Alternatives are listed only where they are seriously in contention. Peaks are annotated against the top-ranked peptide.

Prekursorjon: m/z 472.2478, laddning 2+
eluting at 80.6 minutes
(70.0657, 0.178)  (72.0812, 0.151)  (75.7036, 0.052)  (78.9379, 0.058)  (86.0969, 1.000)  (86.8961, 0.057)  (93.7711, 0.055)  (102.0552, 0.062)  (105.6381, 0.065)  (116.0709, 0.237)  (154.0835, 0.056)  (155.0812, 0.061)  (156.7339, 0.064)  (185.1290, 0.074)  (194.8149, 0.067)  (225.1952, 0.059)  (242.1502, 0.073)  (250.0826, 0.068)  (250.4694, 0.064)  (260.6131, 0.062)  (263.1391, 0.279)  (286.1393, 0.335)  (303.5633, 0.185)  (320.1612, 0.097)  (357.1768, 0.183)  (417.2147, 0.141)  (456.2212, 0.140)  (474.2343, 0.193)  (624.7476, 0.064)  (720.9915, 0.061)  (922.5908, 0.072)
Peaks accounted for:
263.1391,y2 +PF
320.1612,y3 +G
417.2147,y4 +P
474.2343,y5 +G
286.1393,b3 +DGL
357.1768,b4 +A
155.0812,internal GP
185.1290,internal LA
242.1502,internal GLA
70.0657,immonium P
86.0969,immonium L/I
Top hit: DGLALGPGPF [confident]
Modifications: none | Theoretical neutral mass: 942.4811 Da | Share of listed intensity explained: 61% | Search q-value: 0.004 | From protein: Haloacid dehalogenase-like hydrolase domain-containing protein 2 (HDHD2, Q3ZCH9) | Position in protein: 153-162 | Taxon: Bos taurus | Measured neutral mass: 942.481 Da | Residues the ladder does not order: D1-L3, P9-F10

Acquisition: Sample: Bos taurus. Sample details: strain: German Holstein; material: kidney cortex and medulla; medium: total mixed ration, 15% crude protein. enzyme=trypsin. MS instrument: Q Exactive HF.